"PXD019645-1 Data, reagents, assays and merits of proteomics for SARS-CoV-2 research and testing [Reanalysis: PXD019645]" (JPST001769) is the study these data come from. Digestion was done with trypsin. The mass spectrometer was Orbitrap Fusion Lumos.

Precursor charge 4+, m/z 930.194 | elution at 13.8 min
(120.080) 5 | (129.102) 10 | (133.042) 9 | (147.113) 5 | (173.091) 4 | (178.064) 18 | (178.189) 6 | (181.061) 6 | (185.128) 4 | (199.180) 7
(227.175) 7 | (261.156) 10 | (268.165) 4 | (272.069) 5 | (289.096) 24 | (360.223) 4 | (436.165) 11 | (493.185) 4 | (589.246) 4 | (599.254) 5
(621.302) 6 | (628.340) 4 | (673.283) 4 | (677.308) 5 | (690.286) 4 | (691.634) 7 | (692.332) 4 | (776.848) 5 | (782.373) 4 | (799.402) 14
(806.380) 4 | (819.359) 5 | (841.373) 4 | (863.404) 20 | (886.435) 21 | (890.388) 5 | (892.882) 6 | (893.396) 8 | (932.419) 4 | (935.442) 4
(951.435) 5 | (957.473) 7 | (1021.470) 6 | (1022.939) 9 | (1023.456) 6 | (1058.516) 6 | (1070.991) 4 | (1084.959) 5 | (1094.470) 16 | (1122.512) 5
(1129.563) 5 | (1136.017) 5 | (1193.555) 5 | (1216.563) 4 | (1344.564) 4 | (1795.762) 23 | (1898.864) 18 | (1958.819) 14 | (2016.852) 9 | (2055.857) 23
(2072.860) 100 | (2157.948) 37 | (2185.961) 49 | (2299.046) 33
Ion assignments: {"y1": 147.113, "y2": 261.156, "y3": 360.223, "y5": 621.302, "y6": 692.332, "y7": 806.380, "y8": 863.404, "y10": 1021.470, "y11": 1122.512, "y12": 1193.555, "b2": 289.096, "b3": 436.165, "b4": 493.185, "b6": 677.308, "b11": 1344.564, "b13^2": 776.848, "b15": 1795.762, "b15^3": 599.254, "b16": 1958.819, "b18": 2072.860, "b18^3": 691.634, "b19": 2185.961, "b20": 2299.046, "y1-H2O": 129.102, "y6-CH4SO": 628.340, "y8-CH4SO": 799.402, "y9-CH4SO": 886.435, "y9-H2O": 932.419, "y10-CH4SO": 957.473, "y11-CH4SO": 1058.516, "y12-CH4SO": 1129.563, "b2-NH3": 272.069, "b5-NH3": 589.246, "b18-NH3": 2055.857, "b19-NH3^2": 1084.959, "a1": 133.042, "a19": 2157.948, "int(AT)": 173.091, "int(LA)": 185.128, "int(LL-CO)": 199.180, "int(LL)": 227.175, "Imm-F": 120.080}
Potential peptides:
1. C[+57.0215]QFGLAQEC[+57.0215]LHHAQDYGGLLLLATASGNANM[+15.9949]VNK [99%]
PTMs: carbamidomethylation on C1, carbamidomethylation on C9 and oxidation on M31 | Molecular formula: C158H249N47O51S3 | Calculated monoisotopic mass: 3716.7498 Da | Cleavages seen: 21 of 33 | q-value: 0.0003 | Observed mass: 3716.747 Da